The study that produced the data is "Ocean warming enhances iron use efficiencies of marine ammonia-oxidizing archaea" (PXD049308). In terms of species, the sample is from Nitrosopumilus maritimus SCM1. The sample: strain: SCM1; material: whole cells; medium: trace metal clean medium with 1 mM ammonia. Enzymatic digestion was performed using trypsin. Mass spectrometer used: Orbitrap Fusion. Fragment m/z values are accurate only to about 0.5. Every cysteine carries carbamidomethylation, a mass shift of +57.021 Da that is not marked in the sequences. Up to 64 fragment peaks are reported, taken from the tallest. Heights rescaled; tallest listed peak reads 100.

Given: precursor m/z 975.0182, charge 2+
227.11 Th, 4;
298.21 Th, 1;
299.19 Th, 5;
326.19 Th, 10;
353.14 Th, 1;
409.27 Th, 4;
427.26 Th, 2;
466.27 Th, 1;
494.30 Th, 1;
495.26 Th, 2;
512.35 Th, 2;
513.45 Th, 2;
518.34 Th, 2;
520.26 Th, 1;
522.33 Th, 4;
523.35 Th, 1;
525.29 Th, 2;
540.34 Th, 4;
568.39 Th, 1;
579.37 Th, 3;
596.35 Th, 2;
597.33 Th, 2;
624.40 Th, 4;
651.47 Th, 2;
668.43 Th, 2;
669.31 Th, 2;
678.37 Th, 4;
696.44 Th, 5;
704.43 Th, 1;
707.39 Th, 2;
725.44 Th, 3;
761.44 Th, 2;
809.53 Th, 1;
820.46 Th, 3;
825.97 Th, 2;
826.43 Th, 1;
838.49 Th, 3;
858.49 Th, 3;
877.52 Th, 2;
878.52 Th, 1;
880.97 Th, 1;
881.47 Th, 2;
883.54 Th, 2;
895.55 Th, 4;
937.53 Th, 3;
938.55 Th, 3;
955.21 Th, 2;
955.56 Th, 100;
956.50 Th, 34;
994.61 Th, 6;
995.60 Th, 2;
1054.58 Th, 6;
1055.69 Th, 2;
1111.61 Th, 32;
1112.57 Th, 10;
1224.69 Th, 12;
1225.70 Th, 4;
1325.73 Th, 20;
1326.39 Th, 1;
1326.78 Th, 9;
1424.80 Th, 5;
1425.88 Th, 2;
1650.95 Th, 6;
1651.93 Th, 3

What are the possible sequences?
LGQPEVTIGVPPGWGGTQR
Estimated confidence: firm, 99%
Other candidates: none

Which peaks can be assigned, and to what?
299.19: b3; 518.34: y5; 525.29: b5; 624.40: b6; 704.43: y6; 707.39: b7-H2O; 725.44: b7; 761.44: y7; 820.46: b8-H2O; 825.97: y16^2; 838.49: b8; 858.49: y8; 877.52: b9-H2O; 895.55: b9; 937.53: y9-H2O; 955.56: y9; 956.50: y9+i; 994.61: b10; 995.60: b10+i; 1054.58: y10; 1055.69: y10+i; 1111.61: y11; 1112.57: y11+i; 1224.69: y12; 1225.70: y12+i; 1325.73: y13; 1424.80: y14; 1425.88: y14+i; 1650.95: y16; 1651.93: y16+i